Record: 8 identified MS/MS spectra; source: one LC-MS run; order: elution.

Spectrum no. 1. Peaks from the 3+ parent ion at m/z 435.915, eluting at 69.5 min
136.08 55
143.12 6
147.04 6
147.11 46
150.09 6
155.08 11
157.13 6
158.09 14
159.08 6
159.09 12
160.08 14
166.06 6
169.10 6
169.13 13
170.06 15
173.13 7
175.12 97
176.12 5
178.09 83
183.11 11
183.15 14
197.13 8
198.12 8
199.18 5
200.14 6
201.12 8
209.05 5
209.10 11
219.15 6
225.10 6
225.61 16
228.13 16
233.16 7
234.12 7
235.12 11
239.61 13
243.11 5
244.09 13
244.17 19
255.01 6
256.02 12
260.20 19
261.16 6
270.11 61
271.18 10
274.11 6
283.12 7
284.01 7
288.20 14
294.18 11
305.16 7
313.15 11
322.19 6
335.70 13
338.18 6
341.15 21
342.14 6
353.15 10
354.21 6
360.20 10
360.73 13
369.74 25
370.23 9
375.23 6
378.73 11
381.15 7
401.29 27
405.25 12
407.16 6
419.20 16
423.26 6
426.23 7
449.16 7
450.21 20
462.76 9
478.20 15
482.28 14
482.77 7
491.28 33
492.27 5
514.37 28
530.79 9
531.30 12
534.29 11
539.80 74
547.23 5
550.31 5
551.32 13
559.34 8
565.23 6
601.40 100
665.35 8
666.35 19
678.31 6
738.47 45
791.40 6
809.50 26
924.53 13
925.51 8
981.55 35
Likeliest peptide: AGVPGDAHSLLLR
Confidence in the match: 0.99
Mods: none
Elemental formula: C57H96N18O17
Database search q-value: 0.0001
Source protein: RNA helicase (A0A8R1WFB8)
What each peak is: int PG = 155.08, y1-NH3 = 158.09, int VP-CO = 169.13, int SL-CO = 173.13, y1 = 175.12, y1 iso1 = 176.12, int SL-H2O = 183.11, int VP = 197.13, a3 = 200.14, int SL = 201.12, int HS = 225.10, b3 = 228.13, int GDA = 244.09, int PGD = 270.11, y2-NH3 = 271.18, y2 = 288.20, int HSL = 338.18, int PGDA = 341.15, y6-H2O^2+ = 360.73, y6^2+ = 369.74, int GDAH = 381.15, y3 = 401.29, y8^2+ = 462.76, int PGDAH = 478.20, y9-NH3^2+ = 482.77, y9^2+ = 491.28, y4 = 514.37, y10^2+ = 539.80, int PGDAHS = 565.23, y5 = 601.40, y6 = 738.47, y7 = 809.50, y8 = 924.53, y9 = 981.55

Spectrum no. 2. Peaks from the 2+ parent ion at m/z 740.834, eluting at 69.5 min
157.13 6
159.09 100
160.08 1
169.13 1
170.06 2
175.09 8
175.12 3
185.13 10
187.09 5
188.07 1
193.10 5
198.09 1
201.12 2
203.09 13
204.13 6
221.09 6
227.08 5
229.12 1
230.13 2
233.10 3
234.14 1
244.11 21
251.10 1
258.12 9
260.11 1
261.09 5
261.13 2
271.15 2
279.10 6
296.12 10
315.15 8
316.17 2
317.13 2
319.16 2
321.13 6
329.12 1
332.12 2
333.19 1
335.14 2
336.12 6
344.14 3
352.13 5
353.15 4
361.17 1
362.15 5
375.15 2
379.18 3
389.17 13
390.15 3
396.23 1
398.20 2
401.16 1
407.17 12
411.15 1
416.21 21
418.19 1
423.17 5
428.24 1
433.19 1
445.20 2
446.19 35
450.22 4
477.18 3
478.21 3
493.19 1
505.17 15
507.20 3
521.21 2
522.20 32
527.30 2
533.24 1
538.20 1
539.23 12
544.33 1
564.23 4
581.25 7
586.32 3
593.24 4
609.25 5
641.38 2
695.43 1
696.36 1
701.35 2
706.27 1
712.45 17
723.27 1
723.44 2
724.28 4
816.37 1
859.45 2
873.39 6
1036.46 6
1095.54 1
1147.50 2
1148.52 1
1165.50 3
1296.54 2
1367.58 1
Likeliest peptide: IAMEYGDDGLPDGK
Confidence in the match: 0.90
Mods: none
Elemental formula: C63H97N15O24S
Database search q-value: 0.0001
What each peak is: a2 = 157.13, b2 = 185.13, y2 = 204.13, b3 = 316.17, y3 = 319.16, y4-H2O = 398.20, y4 = 416.21, y6 = 586.32, y7 = 701.35, y8 = 816.37, y9 = 873.39, y10 = 1036.46, y11-H2O = 1147.50, y11 = 1165.50, y12 = 1296.54, y13 = 1367.58

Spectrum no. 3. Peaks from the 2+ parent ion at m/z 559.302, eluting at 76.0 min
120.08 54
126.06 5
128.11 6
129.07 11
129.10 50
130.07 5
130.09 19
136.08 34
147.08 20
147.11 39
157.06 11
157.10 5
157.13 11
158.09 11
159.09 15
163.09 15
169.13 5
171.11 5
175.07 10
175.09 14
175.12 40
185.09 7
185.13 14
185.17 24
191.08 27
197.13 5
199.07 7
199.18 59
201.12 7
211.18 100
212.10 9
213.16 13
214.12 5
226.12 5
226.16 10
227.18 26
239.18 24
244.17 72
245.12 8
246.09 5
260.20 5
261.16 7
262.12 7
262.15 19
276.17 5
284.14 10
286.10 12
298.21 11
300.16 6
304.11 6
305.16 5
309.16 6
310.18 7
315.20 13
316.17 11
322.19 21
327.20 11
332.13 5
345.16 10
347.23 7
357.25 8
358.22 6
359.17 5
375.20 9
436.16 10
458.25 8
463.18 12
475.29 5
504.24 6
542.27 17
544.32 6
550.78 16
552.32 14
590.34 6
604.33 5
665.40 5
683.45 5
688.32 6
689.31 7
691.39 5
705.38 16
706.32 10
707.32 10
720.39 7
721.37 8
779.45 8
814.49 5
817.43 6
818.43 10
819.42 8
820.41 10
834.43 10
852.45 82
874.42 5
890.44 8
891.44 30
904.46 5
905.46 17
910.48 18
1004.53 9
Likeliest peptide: SSEMNVLIPK
Confidence in the match: 0.99
Mods: none
Elemental formula: C48H84N12O16S
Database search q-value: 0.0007
What each peak is: y1-H2O = 129.10, y1-NH3 = 130.09, a2 = 147.08, y1 = 147.11, b2-H2O = 157.06, b2 = 175.07, y2-H2O = 226.16, y2 = 244.17, b3-H2O = 286.10, b3 = 304.11, y3 = 357.25, p-NH3^2+ = 550.78, y6 = 683.45, y7 = 814.49, b8 = 874.42

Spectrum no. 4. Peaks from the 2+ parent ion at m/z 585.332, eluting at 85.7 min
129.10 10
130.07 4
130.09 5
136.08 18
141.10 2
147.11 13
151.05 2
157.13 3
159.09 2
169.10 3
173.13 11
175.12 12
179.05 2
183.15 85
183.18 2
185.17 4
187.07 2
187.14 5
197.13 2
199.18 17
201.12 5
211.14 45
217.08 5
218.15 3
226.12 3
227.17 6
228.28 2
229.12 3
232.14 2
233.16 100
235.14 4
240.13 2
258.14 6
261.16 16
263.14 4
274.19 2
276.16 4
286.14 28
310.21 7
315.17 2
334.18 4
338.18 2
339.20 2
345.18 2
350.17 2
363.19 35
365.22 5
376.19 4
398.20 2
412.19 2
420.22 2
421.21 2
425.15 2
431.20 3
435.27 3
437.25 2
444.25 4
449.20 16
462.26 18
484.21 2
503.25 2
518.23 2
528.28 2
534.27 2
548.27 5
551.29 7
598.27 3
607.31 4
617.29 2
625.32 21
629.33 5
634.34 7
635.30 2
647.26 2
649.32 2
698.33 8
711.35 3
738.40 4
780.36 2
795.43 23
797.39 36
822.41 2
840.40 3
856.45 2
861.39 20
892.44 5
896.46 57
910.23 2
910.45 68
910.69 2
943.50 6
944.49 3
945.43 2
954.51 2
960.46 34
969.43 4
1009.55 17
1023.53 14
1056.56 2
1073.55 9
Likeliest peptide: ILSNITYFAK
Confidence in the match: 0.90
Mods: none
Elemental formula: C56H88N12O15
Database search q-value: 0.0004
Source protein: Uncharacterized protein (A0A8R2QZV4)
What each peak is: y1-H2O = 129.10, y1-NH3 = 130.09, imm Y = 136.08, y1 = 147.11, a2 = 199.18, y2-NH3 = 201.12, y2 = 218.15, b2 = 227.17, y5^2+ = 315.17, y3 = 365.22, y7-NH3^2+ = 420.22, y4 = 528.28, y5 = 629.33, y7 = 856.45, y8 = 943.50, b9 = 1023.53, y9 = 1056.56

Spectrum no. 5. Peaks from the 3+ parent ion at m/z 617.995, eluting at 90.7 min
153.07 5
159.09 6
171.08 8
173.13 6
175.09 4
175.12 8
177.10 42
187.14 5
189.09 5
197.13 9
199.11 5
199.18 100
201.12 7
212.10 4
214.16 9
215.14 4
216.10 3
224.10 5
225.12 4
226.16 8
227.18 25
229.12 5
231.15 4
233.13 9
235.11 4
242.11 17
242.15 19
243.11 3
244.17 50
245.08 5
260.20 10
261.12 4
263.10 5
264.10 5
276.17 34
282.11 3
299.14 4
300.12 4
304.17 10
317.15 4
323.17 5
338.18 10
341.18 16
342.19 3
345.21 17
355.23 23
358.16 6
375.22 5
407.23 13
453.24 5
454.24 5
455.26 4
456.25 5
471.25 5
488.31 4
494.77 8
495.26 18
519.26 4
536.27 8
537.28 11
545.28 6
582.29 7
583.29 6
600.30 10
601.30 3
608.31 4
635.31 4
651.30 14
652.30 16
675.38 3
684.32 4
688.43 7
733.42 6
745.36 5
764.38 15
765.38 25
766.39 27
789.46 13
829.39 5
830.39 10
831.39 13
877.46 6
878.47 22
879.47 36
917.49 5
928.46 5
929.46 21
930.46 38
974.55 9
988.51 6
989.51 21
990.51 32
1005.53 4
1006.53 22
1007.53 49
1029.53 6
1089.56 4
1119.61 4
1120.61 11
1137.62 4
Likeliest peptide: LSTSQTPYGQTSLLDLK
Confidence in the match: 0.90
Mods: none
Elemental formula: C81H134N20O29
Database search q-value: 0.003
Source protein: carnitine O-palmitoyltransferase (101737109, A0A8R2AIX3)
What each peak is: a2 = 173.13, b2 = 201.12, y2 = 260.20, y3 = 375.22, y4 = 488.31, b6-H2O = 600.30, y6 = 688.43, y7 = 789.46, y9 = 974.55, y10-H2O = 1119.61, y10 = 1137.62

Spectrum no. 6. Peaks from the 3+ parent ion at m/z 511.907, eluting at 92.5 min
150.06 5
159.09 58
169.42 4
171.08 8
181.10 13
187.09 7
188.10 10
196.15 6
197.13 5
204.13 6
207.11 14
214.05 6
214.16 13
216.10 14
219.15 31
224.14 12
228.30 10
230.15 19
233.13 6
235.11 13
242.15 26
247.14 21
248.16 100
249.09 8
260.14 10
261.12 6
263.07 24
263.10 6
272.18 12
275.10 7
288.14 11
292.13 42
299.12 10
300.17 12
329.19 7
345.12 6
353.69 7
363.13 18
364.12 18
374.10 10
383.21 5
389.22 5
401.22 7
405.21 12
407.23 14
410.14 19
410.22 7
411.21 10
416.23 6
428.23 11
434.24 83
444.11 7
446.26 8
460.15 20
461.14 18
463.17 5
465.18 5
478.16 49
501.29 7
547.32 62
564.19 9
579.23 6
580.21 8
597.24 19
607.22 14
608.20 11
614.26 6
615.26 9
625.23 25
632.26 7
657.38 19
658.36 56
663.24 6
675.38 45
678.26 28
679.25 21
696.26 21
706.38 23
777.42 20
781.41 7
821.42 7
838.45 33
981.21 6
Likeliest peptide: NTM[Oxidation]DFAYQLWTK
Confidence in the match: 0.99
Mods: oxidation on M3
Elemental formula: C70H100N16O21S
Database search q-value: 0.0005
What each peak is: imm W = 159.09, a2 = 188.10, int AY-CO = 207.11, int QL-CO = 214.16, b2 = 216.10, y2-H2O = 230.15, int AY = 235.11, int QL = 242.15, y2 = 248.16, int TM[Oxidation] = 249.09, int WT-CO = 260.14, int M[Oxidation]D = 263.07, int LW-CO = 272.18, int WT = 288.14, int YQ = 292.13, int LW = 300.17, y5-H2O^2+ = 329.19, b3-H2O = 345.12, b3 = 363.13, int TM[Oxidation]D = 364.12, int LWT-H2O = 383.21, int LWT = 401.22, int YQL = 405.21, int M[Oxidation]DF = 410.14, y6-NH3^2+ = 411.21, y3-H2O = 416.23, y3 = 434.24, b4-H2O = 460.15, b4-NH3 = 461.14, b4 = 478.16, y4 = 547.32, a5 = 597.24, b5-H2O = 607.22, b5-NH3 = 608.20, b5 = 625.23, b6-CH4SO = 632.26, y5-H2O = 657.38, y5-NH3 = 658.36, y5 = 675.38, b6-H2O = 678.26, b6-NH3 = 679.25, y6-NH3 = 821.42, y6 = 838.45

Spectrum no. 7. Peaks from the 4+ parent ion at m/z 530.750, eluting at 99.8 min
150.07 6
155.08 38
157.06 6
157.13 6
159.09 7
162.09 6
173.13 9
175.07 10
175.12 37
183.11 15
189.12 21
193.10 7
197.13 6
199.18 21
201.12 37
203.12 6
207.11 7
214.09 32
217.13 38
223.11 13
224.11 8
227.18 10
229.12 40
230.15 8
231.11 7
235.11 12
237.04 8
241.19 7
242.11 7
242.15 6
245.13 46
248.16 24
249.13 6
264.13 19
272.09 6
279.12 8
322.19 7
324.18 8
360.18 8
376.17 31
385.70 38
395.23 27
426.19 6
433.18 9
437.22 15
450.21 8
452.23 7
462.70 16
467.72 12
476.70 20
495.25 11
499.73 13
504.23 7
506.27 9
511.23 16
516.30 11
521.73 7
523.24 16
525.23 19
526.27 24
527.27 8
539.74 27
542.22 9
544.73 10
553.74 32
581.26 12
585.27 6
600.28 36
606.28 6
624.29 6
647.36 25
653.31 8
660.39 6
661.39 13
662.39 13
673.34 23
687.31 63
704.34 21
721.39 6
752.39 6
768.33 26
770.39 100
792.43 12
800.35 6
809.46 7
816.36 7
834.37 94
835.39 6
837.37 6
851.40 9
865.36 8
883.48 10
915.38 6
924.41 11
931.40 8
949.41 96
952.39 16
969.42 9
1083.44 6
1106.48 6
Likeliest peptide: GPSSDSMHLGHMIPFMFTK
Confidence in the match: 0.99
Mods: none
Elemental formula: C94H142N24O26S3
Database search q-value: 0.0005
Source protein: Tryptophan--tRNA ligase, cytoplasmic (A0A8R1WEP8)
What each peak is: b2 = 155.08, y2-H2O = 230.15, b3 = 242.11, y2 = 248.16, int PFM = 376.17, y6^2+ = 385.70, y3 = 395.23, int FMF = 426.19, int PFMF = 523.24, y4 = 526.27, b11-H2O^2+ = 544.73, b11^2+ = 553.74, y5 = 673.34, y6-H2O = 752.39, y6 = 770.39, y7 = 883.48, b10 = 969.42, b11 = 1106.48
Another precursor seems to contribute: IDFSYFDR (2+), giving y1 = 175.12, b2 = 229.12, y3 = 437.22, y4 = 600.28, y5 = 687.31, y7 = 949.41

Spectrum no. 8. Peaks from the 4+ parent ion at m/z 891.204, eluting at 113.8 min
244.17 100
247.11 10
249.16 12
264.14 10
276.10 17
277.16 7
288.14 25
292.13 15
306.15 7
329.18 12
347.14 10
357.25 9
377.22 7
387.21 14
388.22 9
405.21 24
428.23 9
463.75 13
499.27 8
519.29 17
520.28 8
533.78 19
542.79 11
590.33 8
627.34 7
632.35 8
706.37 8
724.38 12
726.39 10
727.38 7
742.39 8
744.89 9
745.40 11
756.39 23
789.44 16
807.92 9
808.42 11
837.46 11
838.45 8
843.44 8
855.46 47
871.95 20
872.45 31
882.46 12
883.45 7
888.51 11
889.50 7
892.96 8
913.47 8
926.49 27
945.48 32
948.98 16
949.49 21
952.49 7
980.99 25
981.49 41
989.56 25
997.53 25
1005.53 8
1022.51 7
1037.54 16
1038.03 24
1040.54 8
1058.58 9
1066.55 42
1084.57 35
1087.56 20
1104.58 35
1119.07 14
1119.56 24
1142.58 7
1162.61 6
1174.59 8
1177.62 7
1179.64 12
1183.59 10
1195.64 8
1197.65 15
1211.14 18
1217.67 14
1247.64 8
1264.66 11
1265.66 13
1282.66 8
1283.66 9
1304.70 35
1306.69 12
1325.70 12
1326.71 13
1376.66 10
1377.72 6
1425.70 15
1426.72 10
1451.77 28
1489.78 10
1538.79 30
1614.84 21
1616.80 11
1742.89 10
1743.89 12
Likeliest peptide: KQIQEEVAASIQYLAM[Oxidation]GAYFSIDTVNRPGFAK
Confidence in the match: 0.99
Mods: oxidation on M16
Elemental formula: C160H249N41O49S
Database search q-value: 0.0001
What each peak is: int YL-CO = 249.16, int QY-CO = 264.14, int AM[Oxidation]G = 276.10, int YL = 277.16, int QY = 292.13, int SIQ = 329.18, int AM[Oxidation]GA = 347.14, y4-NH3 = 405.21, b7^2+ = 428.23, b8^2+ = 463.75, b9^2+ = 499.27, y5 = 519.29, b10-H2O^2+ = 533.78, b10^2+ = 542.79, b11-H2O^2+ = 590.33, b5 = 627.34, y13^2+ = 726.39, b13^2+ = 744.89, b13^2+ iso1 = 745.40, b6 = 756.39, y7 = 789.44, y14^2+ = 807.92, y14^2+ iso1 = 808.42, b7-H2O = 837.46, y15^2+ = 843.44, b7 = 855.46, y16^2+ = 871.95, y16^2+ iso1 = 872.45, y8 = 888.51, y17-CH4SO^2+ = 913.47, b8 = 926.49, y17^2+ = 945.48, y18-CH4SO^2+ = 948.98, y18-CH4SO^2+ iso1 = 949.49, y18^2+ = 980.99, y18^2+ iso1 = 981.49, y9 = 989.56, b9 = 997.53, y19-CH4SO^2+ = 1005.53, y19^2+ = 1037.54, b29^3+ = 1066.55, b10 = 1084.57, y10-NH3 = 1087.56, y10 = 1104.58, y20^2+ = 1119.07, y20^2+ iso1 = 1119.56, y21-NH3^2+ = 1174.59, b11-H2O = 1179.64, b11 = 1197.65, y11 = 1217.67, y12 = 1304.70, b12 = 1325.70, b12 iso1 = 1326.71, y13 = 1451.77, y14 = 1614.84, y16 = 1742.89, y16 iso1 = 1743.89

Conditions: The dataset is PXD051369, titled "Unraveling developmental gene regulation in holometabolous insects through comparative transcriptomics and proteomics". Material from Bombyx mori was analysed. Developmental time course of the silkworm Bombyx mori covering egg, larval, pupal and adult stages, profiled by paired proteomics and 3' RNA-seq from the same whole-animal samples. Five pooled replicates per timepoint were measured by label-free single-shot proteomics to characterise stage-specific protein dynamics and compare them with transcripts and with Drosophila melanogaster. Conditions of this sample: material: whole animal; time: egg, freshly laid (white); stage: egg. The protein sample was treated with trypsin for digestion. Setup: Orbitrap Exploris 480, HCD.